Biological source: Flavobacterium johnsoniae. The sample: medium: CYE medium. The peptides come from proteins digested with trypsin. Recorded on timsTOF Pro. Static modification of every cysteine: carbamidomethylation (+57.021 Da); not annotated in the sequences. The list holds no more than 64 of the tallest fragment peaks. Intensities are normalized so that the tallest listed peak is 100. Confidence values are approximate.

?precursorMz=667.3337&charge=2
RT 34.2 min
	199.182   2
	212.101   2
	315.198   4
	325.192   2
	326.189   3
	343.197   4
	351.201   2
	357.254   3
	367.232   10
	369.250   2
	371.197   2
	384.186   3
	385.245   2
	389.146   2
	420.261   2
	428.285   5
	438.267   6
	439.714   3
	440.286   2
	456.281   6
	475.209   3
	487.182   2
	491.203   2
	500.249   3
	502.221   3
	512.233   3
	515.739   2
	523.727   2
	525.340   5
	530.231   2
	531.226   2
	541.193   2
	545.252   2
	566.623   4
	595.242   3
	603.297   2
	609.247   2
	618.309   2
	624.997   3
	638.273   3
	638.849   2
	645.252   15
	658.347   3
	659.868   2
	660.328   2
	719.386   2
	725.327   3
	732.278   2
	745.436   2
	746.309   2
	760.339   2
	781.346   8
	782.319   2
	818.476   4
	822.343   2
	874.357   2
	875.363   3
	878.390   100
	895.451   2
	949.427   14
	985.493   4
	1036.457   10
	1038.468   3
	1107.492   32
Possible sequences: {"LLASAPGPDYN(deam)SK": "probable, 90%"}
Formula: C59H92N14O21 | Precursor error: -2.5 ppm | Backbone bonds with an ion: 7 of 12 | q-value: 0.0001 | Organism: Flavobacterium johnsoniae | Stretches of unproven order: G7-D9, N11-K13
Labelled peaks: y8 878.390, y11 1107.492, internal PGPDYN(deam) 645.252, y9 949.427, b4-H2O 367.232, y10 1036.457, y7 781.346, b5 456.281, b5-H2O 438.267, a5 428.285, b10 985.493, internal LASA 343.197, y4 512.233, y9++ 475.209, a2 199.182, y11-H2O++ 545.252, b4 385.245, y5-H2O 609.247